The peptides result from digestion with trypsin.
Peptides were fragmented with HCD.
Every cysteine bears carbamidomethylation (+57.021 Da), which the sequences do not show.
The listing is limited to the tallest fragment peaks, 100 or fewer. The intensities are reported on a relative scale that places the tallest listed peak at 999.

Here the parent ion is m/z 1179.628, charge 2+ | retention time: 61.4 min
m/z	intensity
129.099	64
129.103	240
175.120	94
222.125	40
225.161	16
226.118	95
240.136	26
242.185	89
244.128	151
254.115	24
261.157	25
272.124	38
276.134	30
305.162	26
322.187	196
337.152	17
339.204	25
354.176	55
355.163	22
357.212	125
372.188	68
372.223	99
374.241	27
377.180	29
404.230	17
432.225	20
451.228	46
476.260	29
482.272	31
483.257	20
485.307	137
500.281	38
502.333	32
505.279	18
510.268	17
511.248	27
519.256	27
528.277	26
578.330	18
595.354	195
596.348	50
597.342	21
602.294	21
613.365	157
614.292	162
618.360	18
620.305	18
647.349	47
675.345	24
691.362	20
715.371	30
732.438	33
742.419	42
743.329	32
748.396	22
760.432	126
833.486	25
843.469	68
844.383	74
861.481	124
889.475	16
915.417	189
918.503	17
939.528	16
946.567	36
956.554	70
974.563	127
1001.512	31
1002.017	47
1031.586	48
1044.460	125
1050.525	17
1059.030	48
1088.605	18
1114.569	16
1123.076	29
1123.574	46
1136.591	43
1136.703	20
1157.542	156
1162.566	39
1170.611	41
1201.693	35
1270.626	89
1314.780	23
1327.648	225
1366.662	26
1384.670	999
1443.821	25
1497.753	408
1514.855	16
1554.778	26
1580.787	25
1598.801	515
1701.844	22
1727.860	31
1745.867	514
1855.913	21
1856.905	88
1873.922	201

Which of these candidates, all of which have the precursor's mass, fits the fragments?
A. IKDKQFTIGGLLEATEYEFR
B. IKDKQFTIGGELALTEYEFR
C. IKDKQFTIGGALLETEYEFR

IKDKQFTIGGLLEATEYEFR, choice A. Matched b and y ions per candidate: 32 for A, 26 for B and 26 for C.

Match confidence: 0.99
Peak labels: y1 = 175.120 | b2-NH3 = 225.161 | b2 = 242.185 | int KD = 244.128 | int QF = 276.134 | y2-NH3 = 305.162 | y2 = 322.187 | b3-H2O = 339.204 | b3 = 357.212 | int DKQ = 372.188 | int KDK = 372.223 | int QFT = 377.180 | int KQF = 404.230 | y3 = 451.228 | b4 = 485.307 | int KDKQ = 500.281 | int KQFT = 505.279 | int DKQF = 519.256 | b5-H2O = 595.354 | b5 = 613.365 | y4 = 614.292 | a6 = 732.438 | b6-H2O = 742.419 | y5 = 743.329 | b6 = 760.432 | a7 = 833.486 | b7-H2O = 843.469 | y6 = 844.383 | b7 = 861.481 | y7 = 915.417 | a8 = 946.567 | b8-H2O = 956.554 | b8 = 974.563 | y17 2+ = 1001.512 | y17 2+ M+1 = 1002.017 | b9 = 1031.586 | y8 = 1044.460 | y18 2+ = 1059.030 | b10 = 1088.605 | y19-NH3 2+ = 1114.569 | y19 2+ = 1123.076 | y19 2+ M+1 = 1123.574 | y9 = 1157.542 | precursor-H2O 2+ = 1170.611 | b11 = 1201.693 | y10 = 1270.626 | b12 = 1314.780 | y11 = 1327.648 | y12-H2O = 1366.662 | y12 = 1384.670 | b13 = 1443.821 | y13 = 1497.753 | b14 = 1514.855 | y14-H2O = 1580.787 | y14 = 1598.801 | y15-H2O = 1727.860 | y15 = 1745.867 | y16-H2O = 1855.913 | y16-NH3 = 1856.905 | y16 = 1873.922